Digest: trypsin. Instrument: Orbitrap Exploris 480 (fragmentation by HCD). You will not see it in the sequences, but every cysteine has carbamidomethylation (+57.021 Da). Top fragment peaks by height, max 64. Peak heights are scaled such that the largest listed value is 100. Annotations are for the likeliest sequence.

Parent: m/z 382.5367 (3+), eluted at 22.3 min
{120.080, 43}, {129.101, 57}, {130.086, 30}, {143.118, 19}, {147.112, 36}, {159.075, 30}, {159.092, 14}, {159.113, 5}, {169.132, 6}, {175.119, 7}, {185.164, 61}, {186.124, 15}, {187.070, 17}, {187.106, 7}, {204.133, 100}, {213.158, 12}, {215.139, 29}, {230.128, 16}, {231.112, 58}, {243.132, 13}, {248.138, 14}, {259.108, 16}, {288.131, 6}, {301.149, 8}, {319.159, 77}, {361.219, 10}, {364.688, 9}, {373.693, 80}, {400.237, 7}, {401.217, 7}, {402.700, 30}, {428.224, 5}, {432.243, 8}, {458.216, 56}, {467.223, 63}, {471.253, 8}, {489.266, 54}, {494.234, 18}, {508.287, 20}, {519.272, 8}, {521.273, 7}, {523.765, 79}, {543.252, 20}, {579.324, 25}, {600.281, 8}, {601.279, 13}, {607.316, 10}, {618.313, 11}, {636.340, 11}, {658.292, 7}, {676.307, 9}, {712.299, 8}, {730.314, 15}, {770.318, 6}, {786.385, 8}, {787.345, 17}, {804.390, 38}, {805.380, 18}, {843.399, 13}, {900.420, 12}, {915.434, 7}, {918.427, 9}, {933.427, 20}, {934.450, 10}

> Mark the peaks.
y1-H2O 129.101, y1-NH3 130.086, y1 147.112, Imm-W 159.092, a2 185.164, y2-H2O 186.124, y2-NH3 187.106, y2 204.133, b2 213.158, y5-NH3++ 301.149, y6++ 402.700, y7-H2O++ 458.216, y7++ 467.223, y8++ 523.765, y5 618.313, y6-H2O 786.385, y6 804.390, y7-H2O 915.434, y7 933.427

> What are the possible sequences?
- VLEWREEGK (99%)

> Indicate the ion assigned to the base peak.
m/z 204.133 is labelled y2, which refers to the last 2 residues (GK), charge 1+.

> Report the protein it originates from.
RuvB-like 2 (ruvb-2, Q9GZH2), residues 276 to 284.